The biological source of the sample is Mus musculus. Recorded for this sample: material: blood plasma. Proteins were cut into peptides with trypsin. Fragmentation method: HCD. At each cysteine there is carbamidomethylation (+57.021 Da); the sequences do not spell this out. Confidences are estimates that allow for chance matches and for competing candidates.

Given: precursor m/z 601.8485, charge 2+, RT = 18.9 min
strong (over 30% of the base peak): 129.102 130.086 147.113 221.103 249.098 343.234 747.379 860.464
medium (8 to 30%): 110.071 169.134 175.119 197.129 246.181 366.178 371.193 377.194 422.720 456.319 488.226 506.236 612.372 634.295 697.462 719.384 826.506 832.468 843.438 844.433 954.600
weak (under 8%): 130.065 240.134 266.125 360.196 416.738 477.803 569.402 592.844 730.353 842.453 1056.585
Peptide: (pyro)-QHKEQLLPVK
Conf.: very high
Could also be: n/a
Modified residues: cyclisation to pyroglutamate on the N-terminus
Theoretical neutral mass: 1201.6819 Da
Precursor error: +0.4 ppm
Explained intensity: 89%
Cleavages seen: 8 of 9
Matched peaks:
110.071	imm(H)
129.102	y1-H2O
130.086	y1-NH3
147.113	y1
169.134	int PV-CO
197.129	int PV
221.103	a2
246.181	y2
249.098	b2
343.234	y3
371.193	int EQL
377.194	b3
456.319	y4
477.803	y8++
488.226	b4-H2O
506.236	b4
569.402	y5
592.844	precursor-H2O++
634.295	b5
697.462	y6
719.384	a6
730.353	b6-NH3
747.379	b6
826.506	y7
832.468	a7
842.453	b7-H2O
843.438	b7-NH3
860.464	b7
954.600	y8
1056.585	b9